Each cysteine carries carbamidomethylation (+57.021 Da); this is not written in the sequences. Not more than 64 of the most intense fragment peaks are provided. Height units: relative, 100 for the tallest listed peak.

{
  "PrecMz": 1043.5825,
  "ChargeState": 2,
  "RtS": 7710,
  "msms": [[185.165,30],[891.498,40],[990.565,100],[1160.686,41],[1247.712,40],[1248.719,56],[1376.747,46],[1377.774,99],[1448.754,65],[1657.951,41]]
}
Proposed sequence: VIDTPLAESGIVGTAVGLAFR
How sure: 90%
Modifications: none; Calculated mass: 2085.1470 Da; Mass error: +1.6 ppm; Intensity explained: 71%; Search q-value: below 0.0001; Source protein: Alpha-ketoacid dehydrogenase subunit beta (NMQ05_09280, A0ACD4B147); Location: 53-73
Explained peaks: {"y10": 990.565, "y13 isotope": 1248.719, "y14": 1376.747, "y17": 1657.951, "y12": 1160.686, "y13": 1247.712, "y9": 891.498, "a2": 185.165}

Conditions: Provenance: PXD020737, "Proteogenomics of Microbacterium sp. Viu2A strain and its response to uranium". The sample under study is from Microbacterium sp. Sample details: strain: Viu2A. Enzyme: trypsin. Mass spectrometer used: Q Exactive HF.